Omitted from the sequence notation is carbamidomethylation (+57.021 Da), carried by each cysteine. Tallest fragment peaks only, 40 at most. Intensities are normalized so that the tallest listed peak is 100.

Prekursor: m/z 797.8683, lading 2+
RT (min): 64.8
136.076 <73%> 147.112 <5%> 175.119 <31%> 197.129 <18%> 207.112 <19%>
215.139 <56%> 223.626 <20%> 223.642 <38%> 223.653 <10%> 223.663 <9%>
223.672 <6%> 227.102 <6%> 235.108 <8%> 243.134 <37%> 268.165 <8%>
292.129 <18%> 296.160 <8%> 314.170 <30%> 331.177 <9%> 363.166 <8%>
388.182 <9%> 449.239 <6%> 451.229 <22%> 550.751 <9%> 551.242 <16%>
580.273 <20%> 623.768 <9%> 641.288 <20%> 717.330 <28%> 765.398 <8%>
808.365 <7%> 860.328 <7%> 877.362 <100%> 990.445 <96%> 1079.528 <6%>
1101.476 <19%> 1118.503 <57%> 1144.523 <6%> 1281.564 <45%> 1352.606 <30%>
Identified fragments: y6+ at 877.362, y7+ at 990.445, immonium Y at 136.076, y8+ at 1118.503, a2+ at 215.139, y9+ at 1281.564, b2+ at 243.134, y1+ at 175.119, b3+ at 314.170, y10+ at 1352.606, y5+ at 717.330, y3+ at 451.229, y4+ at 580.273, y9++ at 641.288, y8-NH3+ at 1101.476, internal AY-CO at 207.112, internal YQ at 292.129, y8-NH3++ at 551.242, y8-H2O++ at 550.751, internal AY at 235.108, internal AYQ at 363.166, b3-H2O+ at 296.160, y6-NH3+ at 860.328
First choice: ELAYQICHEFER
Probability: 99%
Chemical formula: C70H103N19O22S
Theoretical neutral mass: 1593.7246 Da
Share of listed intensity explained: 81%
Backbone bonds with an ion: 9 of 11
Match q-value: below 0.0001
Neutral mass: 1593.722 Da
Order taken from the database: E1-L2, F10-E11

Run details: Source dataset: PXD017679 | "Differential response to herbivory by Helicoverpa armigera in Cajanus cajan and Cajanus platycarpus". Species of origin: Cajanus cajan. Sample conditions: material: leaf. Peptides were produced with trypsin as the protease. Measurements were performed with Q Exactive HF as the instrument.